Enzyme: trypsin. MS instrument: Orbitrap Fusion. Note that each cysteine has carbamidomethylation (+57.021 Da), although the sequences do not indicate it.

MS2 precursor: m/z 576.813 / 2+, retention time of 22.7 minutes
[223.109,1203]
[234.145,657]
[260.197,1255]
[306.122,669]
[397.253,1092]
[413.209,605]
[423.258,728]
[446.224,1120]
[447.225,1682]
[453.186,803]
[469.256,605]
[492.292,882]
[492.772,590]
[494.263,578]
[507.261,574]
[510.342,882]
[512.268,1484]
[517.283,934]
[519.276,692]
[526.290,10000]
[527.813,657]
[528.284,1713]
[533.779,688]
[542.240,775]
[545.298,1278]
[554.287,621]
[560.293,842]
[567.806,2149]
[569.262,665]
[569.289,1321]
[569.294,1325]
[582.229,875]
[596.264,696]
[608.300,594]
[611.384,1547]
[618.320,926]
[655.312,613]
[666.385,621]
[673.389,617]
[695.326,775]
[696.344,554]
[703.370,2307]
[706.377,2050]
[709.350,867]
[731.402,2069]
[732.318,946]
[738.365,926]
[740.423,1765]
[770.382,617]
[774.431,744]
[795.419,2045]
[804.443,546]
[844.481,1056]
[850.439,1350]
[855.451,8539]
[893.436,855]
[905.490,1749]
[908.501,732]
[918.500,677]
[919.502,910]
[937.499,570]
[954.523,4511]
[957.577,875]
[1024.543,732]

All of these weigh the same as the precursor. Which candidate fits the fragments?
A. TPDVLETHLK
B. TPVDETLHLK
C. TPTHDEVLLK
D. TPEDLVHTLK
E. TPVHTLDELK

B - TPVDETLHLK.

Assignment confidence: firm
Assigned peaks: 260.197 = y2, 397.253 = y3, 510.342 = y4, 611.384 = y5, 740.423 = y6, 855.451 = y7, 954.523 = y8, 526.290 = y9^2, 413.209 = b4, 542.240 = b5, 893.436 = b8, 447.225 = b8^2, 937.499 = y8-NH3, 469.256 = y8-NH3^2, 517.283 = y9-H2O^2, 738.365 = b7-H2O, 567.806 = parent-H2O^2